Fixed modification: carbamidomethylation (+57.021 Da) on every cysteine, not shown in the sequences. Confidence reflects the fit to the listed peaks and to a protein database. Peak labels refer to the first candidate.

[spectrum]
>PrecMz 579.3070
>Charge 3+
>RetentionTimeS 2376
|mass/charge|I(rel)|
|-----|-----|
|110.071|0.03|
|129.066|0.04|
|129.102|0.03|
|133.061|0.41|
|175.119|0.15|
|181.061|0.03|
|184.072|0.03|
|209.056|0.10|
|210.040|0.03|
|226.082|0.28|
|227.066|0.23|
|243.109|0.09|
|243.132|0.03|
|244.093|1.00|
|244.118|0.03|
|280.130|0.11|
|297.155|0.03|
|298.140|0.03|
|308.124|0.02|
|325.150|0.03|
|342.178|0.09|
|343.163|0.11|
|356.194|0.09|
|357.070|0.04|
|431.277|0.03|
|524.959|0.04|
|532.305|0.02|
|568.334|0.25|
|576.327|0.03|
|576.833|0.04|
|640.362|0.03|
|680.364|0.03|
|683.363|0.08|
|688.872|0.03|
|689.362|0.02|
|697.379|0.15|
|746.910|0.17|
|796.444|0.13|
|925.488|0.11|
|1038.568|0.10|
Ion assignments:
- y1+, 175.12
- y3+, 431.28
- y4+, 568.33
- y5+, 683.36
- y5++, 342.18
- y6+, 796.44
- y7+, 925.49
- y8+, 1038.57
- y9++, 576.33
- y10++, 640.36
- y11++, 697.38
- y12++, 746.91
- b2+, 244.09
- b3+, 343.16
- y11-NH3++, 688.87
- b2-H2O+, 226.08
- b2-NH3+, 227.07
- b3-H2O+, 325.15
- int. NQ, 243.11
- int. LE, 243.13
- int. NQL, 356.19
- imm(H), 110.07
- y9++ M+1, 576.83
Top hit: DQVNQLLELDHQKR (near certain, 99%)
Modifications: none; Molecular formula: C73H122N24O25; Bond coverage: 11 of 13; Protein match: COP9 signalosome complex subunit 2 (COPS2, P61201); Residues: 403-416; Protein's organism: Homo sapiens; Neutral mass: 1734.899 Da; Residues the ladder does not order: D1-Q2, Q12-K13

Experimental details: The origin of the sample is Homo sapiens. Fragmentation | HCD.